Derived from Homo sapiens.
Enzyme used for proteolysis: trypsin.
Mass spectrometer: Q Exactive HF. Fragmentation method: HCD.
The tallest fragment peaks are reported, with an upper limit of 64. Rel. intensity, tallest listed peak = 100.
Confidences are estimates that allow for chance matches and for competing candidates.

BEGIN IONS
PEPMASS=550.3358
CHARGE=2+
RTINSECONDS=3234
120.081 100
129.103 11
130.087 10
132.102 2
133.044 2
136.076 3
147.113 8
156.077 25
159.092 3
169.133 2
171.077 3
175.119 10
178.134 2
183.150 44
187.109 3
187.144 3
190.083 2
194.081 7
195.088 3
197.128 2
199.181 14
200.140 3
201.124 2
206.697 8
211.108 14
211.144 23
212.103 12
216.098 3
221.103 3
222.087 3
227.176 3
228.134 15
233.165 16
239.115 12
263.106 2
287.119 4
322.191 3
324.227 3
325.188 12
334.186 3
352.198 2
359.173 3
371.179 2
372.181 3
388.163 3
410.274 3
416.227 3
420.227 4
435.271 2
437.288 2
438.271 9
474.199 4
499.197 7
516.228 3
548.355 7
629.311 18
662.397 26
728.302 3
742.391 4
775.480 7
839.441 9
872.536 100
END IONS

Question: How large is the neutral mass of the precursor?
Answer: Mass (neutral) 1098.657 Da, computed as (m/z − 1.00728) × 2.

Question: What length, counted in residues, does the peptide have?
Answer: Residues: 9.

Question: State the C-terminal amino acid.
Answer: R = arginine.

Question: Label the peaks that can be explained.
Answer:
175.119: y1
322.191: y2
435.271: y3
548.355: y4
662.397: y5
775.480: y6
872.536: y7
228.134: b2
325.188: b3
438.271: b4
211.108: b2-NH3
200.140: a2
410.274: a4
183.150: internal PI-CO
199.181: internal LI-CO
211.144: internal PI
227.176: internal LI
120.081: imm. F

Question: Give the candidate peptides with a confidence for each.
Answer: VQPINLIFR
Confidence in the match: secure
Other possibilities: -

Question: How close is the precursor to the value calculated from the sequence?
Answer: A theoretical m/z of 550.3348 puts the error at +1.9 ppm.

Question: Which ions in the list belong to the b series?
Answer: b2, b3 and b4.

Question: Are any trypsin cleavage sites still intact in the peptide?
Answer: No.